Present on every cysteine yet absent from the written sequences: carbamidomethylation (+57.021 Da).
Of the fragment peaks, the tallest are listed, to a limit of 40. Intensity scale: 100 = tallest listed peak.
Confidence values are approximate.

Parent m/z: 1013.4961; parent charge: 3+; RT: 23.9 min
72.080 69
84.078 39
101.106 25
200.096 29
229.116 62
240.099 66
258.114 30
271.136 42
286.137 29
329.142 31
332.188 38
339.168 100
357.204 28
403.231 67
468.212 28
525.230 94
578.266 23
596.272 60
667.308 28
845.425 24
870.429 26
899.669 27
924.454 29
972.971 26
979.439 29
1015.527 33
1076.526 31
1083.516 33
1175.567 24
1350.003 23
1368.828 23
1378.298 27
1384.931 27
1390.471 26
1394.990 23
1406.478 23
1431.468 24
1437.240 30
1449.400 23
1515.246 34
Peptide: [-17.0265]-QQVEGAAQEAVTAAGAAAQQVVDQTTEAGQK
Estimated probability: 0.90
PTMs: cyclisation to pyroglutamate on the N-terminus; Error: +2.5 ppm; Cleavages seen: 8 of 30; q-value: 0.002; From protein: Adiposis regulatory factor (ADIRF, A0A8D1K8D8); Protein positions: 11-41; Taxon: Sus scrofa; Precursor neutral mass: 3037.466 Da
Ion assignments: 72.080 immonium V; 240.099 b2; 339.168 b3; 403.231 y4; 468.212 b4; 525.230 b5; 578.266 b6-H2O; 596.272 b6; 667.308 b7; 1076.526 y10

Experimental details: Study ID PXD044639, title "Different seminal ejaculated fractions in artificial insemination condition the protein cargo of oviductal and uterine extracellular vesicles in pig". The sample was prepared from Sus scrofa domesticus. The sample: strain: Large White x Landrace crossbred sows; time: day 6 after onset of estrus or insemination; method: Agilent 6550 Q-TOF, reversed-phase C18, positive ESI, auto MS/MS. The peptides come from proteins digested with trypsin. Peptide fragmentation: CID.